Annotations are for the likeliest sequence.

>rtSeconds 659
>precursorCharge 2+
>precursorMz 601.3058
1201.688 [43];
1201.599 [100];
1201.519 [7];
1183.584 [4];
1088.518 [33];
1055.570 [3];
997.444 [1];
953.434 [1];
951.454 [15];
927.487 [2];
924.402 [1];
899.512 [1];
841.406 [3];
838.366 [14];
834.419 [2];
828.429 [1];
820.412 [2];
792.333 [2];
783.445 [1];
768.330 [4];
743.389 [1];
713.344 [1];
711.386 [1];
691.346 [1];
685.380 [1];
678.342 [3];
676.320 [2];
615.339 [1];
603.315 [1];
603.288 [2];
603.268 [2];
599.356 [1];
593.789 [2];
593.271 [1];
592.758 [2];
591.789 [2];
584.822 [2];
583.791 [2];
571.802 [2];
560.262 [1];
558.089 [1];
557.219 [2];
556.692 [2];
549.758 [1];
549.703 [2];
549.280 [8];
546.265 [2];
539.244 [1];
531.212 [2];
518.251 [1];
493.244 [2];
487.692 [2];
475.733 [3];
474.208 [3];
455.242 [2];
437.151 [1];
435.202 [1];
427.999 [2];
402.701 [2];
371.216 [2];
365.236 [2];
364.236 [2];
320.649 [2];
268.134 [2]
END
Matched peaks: 678.34 = y7, 838.37 = y8, 951.45 = y9, 1088.52 = y10, 364.24 = b3, 475.73 = b9-H2O++, 1201.60 = parent
Sequence: IHLC[Carbamidomethyl]QTSAGSK, 90%
Chemical formula: C49H84N16O17S; Precursor mass error: +4.1 ppm; Explained intensity: 52%; Taxon: Chlamydomonas reinhardtii; Precursor neutral mass: 1200.597 Da

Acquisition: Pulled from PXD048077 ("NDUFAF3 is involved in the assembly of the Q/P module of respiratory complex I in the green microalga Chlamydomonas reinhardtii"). Sample origin: Chlamydomonas reinhardtii. The study asks how mitochondrial complex I, including the ferredoxin bridge and carbonic anhydrase domain, is assembled in Chlamydomonas reinhardtii, focusing on the assembly factor NDUFAF3. Mitochondria from a strain with C-terminally 3xFLAG-tagged NDUFAF3 were used for anti-FLAG immunoprecipitations, compared with wild-type mitochondria. Protein G immunoprecipitations with or without TYKY antibodies were also run, and interacting proteins were identified by mass spectrometry. Recorded for this sample: material: purified mitochondria; extract: immunoprecipitation eluate. Digestion enzyme: trypsin. Mass spectrometer: Q Exactive.